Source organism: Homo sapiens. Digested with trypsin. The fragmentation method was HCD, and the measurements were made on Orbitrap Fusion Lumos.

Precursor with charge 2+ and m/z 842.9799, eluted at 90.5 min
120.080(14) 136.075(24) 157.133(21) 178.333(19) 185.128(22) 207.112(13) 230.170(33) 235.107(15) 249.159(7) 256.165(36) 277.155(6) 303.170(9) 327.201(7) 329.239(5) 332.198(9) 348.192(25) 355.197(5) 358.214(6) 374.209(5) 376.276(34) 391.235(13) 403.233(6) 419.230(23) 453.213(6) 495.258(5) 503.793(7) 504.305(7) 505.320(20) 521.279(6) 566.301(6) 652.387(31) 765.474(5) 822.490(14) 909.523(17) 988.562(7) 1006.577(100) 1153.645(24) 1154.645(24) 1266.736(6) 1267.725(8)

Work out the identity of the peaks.
120.080 immonium F, 136.075 immonium Y, 157.133 a2, 185.128 b2, 207.112 internal AY-CO, 230.170 tag ion, 235.107 internal AY, 249.159 internal YL-CO, 256.165 b3, 277.155 internal YL, 348.192 internal IAY, 355.197 internal PSGL, 358.214 internal LFP, 376.276 y1, 391.235 a4, 419.230 b4, 495.258 internal AYLF, 503.793 y7++, 505.320 y2, 521.279 internal YLFP, 652.387 y3, 765.474 y4, 822.490 y5, 909.523 y6, 988.562 y7-H2O, 1006.577 y7, 1153.645 y8, 1154.645 y8 isotope, 1266.736 y9

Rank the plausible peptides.
AIAYLFPSGLFEK(+229.16)
Conf.: 99%

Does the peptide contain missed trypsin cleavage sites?
None.

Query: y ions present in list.
y1, y2, y3, y4, y5, y6, y7, y8 and y9.

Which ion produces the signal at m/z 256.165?
m/z 256.165 is labelled b3, which refers to the first 3 residues (AIA), charge 1+.

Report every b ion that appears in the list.
b2, b3 and b4.